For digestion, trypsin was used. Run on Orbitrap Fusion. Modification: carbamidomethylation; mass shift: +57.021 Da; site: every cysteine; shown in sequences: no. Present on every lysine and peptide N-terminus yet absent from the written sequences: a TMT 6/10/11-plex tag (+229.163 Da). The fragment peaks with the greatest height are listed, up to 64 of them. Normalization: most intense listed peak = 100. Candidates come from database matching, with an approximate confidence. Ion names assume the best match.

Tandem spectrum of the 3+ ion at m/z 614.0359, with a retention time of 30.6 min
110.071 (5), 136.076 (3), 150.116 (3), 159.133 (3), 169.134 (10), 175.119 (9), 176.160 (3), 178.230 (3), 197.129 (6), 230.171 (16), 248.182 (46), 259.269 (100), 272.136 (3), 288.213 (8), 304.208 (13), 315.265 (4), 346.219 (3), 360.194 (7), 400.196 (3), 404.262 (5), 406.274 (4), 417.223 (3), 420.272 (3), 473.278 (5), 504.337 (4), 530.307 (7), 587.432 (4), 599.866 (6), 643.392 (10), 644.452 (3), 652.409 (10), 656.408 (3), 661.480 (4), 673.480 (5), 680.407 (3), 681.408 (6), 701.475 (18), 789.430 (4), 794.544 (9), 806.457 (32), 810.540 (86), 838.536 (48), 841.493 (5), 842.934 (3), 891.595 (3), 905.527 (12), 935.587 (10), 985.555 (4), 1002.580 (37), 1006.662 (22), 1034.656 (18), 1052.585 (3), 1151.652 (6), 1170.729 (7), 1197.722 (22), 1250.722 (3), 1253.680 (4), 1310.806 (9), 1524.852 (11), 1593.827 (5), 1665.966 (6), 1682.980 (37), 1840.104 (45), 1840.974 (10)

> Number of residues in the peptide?
Residue count: 12.

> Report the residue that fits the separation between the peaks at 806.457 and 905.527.
The gap comes to 99.070. The residue that fits is valine (V), residue mass 99.068.

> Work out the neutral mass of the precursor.
The m/z less the proton mass (1.00728), all multiplied by 3, is 1839.086 Da.

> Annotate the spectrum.
imm. H at 110.071, imm. Y at 136.076, y1 at 175.119, tag ion at 230.171, y2-NH3 at 272.136, internal PVY at 360.194, y3-NH3 at 400.196, y3 at 417.223, internal PVYL at 473.278, y4 at 530.307, b1 at 587.432, y5 at 643.392, b2 at 644.452, a3 at 673.480, b3 at 701.475, y6-NH3 at 789.430, y6 at 806.457, a4 at 810.540, b4 at 838.536, y7 at 905.527, b5 at 935.587, y8-NH3 at 985.555, y8 at 1002.580, a6 at 1006.662, b6 at 1034.656, b7 at 1197.722, y11 at 1253.680, b8 at 1310.806, precursor at 1840.104

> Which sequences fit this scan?
KGGHPVYLIQNR
ID confidence: very strong, 99%
Other candidates: none

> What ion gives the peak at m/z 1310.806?
m/z 1310.806 = b8; the first 8 residues (KGGHPVYL), charge 1+.

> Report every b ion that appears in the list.
b1, b2, b3, b4, b5, b6, b7 and b8.

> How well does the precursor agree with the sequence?
m/z (calc) = 614.0368; error = -1.4 ppm.